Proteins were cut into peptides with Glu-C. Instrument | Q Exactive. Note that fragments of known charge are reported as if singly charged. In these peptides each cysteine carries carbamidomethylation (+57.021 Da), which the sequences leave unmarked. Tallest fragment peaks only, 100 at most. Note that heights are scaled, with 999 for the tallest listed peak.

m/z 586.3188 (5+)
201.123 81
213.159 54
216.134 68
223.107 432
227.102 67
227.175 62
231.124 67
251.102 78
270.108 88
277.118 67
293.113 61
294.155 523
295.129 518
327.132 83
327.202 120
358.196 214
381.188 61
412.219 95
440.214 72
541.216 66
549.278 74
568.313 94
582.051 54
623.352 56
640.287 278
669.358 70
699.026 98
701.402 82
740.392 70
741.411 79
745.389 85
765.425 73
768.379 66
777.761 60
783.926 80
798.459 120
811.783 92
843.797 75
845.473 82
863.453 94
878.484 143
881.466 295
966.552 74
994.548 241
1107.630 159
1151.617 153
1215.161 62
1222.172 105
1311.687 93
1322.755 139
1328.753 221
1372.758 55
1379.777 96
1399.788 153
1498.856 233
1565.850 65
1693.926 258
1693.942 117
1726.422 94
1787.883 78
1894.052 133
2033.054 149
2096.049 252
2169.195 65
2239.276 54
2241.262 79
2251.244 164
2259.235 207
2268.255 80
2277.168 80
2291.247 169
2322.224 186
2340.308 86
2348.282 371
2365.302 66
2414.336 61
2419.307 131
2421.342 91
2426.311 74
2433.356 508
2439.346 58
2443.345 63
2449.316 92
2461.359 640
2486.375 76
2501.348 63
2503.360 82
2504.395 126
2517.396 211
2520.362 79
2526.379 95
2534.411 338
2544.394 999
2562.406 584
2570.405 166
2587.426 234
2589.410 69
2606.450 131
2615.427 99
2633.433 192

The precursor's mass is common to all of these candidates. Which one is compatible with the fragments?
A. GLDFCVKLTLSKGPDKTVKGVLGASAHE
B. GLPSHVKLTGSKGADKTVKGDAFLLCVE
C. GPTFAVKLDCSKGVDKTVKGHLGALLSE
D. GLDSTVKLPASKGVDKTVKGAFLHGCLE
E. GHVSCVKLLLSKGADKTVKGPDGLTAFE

GHVSCVKLLLSKGADKTVKGPDGLTAFE, candidate E. Matches among the b and y ions: 5 for A, 2 for B, 1 for C, 1 for D and 20 for E.

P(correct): 0.99
Labelled peaks: 2544.39 -> b25-H2O+, 2461.36 -> b24+, 2562.41 -> b25+, 294.16 -> b3+, 295.13 -> y2+, 2433.36 -> a24+, 2348.28 -> b23+, 2534.41 -> a25+, 881.47 -> b8+, 640.29 -> b6+, 994.55 -> b9+, 2633.43 -> b26+, 2291.25 -> b22+, 1107.63 -> b10+, 878.48 -> b26+++, 1322.76 -> b12+, 1894.05 -> b18+, 1693.94 -> b16+, 1222.17 -> b24-H2O++, 2615.43 -> b26-H2O+, 1379.78 -> b13+, 863.45 -> b8-H2O+, 270.11 -> int(GPD), 327.13 -> int(GPDG), 201.12 -> int(LS), 966.55 -> a9+, 216.13 -> int(SK), 277.12 -> y2-H2O+, 541.22 -> b5+, 768.38 -> b7+, 1565.85 -> b15+, 2443.35 -> b24-H2O+, 227.18 -> int(LL), 381.19 -> b4+